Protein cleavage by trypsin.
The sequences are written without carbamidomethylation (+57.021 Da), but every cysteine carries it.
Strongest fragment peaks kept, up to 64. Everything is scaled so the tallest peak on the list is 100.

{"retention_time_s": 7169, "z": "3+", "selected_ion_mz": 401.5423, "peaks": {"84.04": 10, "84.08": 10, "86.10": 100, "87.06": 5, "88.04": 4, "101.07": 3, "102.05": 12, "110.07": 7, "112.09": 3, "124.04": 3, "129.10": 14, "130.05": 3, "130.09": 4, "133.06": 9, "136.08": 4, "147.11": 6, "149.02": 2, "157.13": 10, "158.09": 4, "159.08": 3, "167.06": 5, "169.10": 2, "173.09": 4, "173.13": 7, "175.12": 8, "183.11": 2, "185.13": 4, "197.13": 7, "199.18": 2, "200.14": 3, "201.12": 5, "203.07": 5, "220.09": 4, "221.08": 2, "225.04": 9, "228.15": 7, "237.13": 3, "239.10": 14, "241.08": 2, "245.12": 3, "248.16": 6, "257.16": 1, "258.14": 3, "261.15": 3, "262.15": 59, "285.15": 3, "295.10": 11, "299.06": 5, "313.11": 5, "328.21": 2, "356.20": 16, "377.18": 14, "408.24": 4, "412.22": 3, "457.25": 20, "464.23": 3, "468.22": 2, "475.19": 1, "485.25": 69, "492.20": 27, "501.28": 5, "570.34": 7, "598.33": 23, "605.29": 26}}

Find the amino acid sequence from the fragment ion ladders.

With m/z 401.5423 and charge 3+, the precursor has a neutral mass of 1201.605 Da.

y fragments, read from the C-terminus, starting with one water and one proton (19.018):
y1 175.12: +156.10 = R
y2 262.15: +87.03 = S
y3 377.18: +115.03 = D
y4 492.20: +115.02 = D
y5 605.29: +113.09 = L/I
Gap between the last y ion and the whole peptide (MH+): 597.32 = an open gap

b ions: N-terminus first, starting mass one proton (1.007):
b2 228.15: +227.14 = tentatively A + R, or L/I + N, or Q + V, order unknown
b3 356.20: +128.05 = Q
b4 485.25: +129.05 = E
b5 598.33: +113.08 = L/I

Reading, N- to C-terminus: <227.14>QELLDDSR (unresolved stretches are given as masses). Any L could be I.

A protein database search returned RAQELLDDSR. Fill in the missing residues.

The gap of 227.14 is RA, calculated 227.138.
Total: 1201.605 Da calculated, 1201.605 Da from the precursor.

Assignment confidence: secure, 99%
Peak assignments: 175.12: y1+; 262.15: y2+; 377.18: y3+; 492.20: y4+; 605.29: y5+; 228.15: b2+; 356.20: b3+; 485.25: b4+; 598.33: b5+; 158.09: y1-NH3+; 245.12: y2-NH3+; 468.22: b4-NH3+; 328.21: a3+; 457.25: a4+; 570.34: a5+; 203.07: internal DS; 84.04: Imm-E-H2O; 86.10: Imm-L/I; 88.04: Imm-D; 101.07: Imm-Q; 102.05: Imm-E; 112.09: Imm-R-NH3